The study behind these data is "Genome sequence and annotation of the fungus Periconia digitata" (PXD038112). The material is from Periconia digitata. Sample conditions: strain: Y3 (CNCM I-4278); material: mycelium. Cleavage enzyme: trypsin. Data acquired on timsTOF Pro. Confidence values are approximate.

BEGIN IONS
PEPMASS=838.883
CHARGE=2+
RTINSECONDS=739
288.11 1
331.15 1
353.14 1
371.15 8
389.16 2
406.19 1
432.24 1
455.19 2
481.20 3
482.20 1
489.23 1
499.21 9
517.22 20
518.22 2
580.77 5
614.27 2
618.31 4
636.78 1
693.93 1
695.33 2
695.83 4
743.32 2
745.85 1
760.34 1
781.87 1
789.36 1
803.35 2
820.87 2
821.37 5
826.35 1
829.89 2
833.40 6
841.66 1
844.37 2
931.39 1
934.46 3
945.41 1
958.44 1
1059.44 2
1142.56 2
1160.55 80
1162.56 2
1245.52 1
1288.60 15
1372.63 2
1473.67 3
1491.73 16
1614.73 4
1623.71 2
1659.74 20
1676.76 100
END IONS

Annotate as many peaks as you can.
618.31 is y6, 833.40 is y8, 934.46 is y9, 1160.55 is y11, 580.77 is y11^2, 1288.60 is y12, 695.33 is y13^2, 745.85 is y14^2, 288.11 is b3, 389.16 is b4, 517.22 is b5, 614.27 is b6, 743.32 is b7, 844.37 is b8, 931.39 is b9, 1059.44 is b10, 1245.52 is b12, 1372.63 is y13-NH3, 1473.67 is y14-NH3, 371.15 is b4-H2O, 499.21 is b5-H2O, 826.35 is b8-H2O, 829.89 is prec-H2O^2, 1676.76 is prec

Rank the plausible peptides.
DATTQPETSQGESGIR [0.99]

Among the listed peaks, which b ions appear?
b3, b4, b5, b6, b7, b8, b9, b10 and b12.